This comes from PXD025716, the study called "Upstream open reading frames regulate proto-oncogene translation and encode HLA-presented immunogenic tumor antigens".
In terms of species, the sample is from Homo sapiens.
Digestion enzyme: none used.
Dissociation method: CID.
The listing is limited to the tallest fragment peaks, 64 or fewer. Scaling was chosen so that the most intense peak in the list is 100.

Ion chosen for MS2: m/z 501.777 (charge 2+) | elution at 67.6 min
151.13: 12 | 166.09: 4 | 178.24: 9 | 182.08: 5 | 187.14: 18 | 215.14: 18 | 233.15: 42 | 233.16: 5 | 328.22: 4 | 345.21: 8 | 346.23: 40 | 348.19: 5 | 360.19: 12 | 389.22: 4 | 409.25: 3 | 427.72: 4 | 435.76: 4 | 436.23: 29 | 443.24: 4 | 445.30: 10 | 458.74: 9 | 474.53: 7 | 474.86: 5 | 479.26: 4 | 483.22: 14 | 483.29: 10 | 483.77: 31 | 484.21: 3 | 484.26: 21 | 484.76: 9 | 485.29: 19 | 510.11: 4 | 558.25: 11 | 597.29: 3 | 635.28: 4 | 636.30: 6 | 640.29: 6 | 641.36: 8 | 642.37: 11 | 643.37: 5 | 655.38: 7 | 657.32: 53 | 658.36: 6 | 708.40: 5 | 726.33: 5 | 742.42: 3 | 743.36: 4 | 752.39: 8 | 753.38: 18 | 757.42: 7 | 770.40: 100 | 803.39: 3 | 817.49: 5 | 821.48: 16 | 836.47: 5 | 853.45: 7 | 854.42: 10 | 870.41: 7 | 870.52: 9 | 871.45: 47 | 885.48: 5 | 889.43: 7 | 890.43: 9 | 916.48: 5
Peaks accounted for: 770.40 b7 | 657.32 b6 | 871.45 b8 | 233.15 y2 | 346.23 y3 | 187.14 a2 | 215.14 b2 | 753.38 b7-NH3 | 558.25 b5 | 854.42 b8-NH3 | 445.30 y4 | 752.39 b7-H2O | 853.45 b8-H2O | 655.38 y6-H2O | 640.29 b6-NH3 | 328.22 y3-H2O
ID: TLDNNVLTL
Match confidence: 99%
Calculated mass: 1001.5393 Da
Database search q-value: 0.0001
Source protein: Phytanoyl-CoA dioxygenase, peroxisomal (PHYH, O14832)
Residues whose order the peaks leave open: T1-L2, D3-N5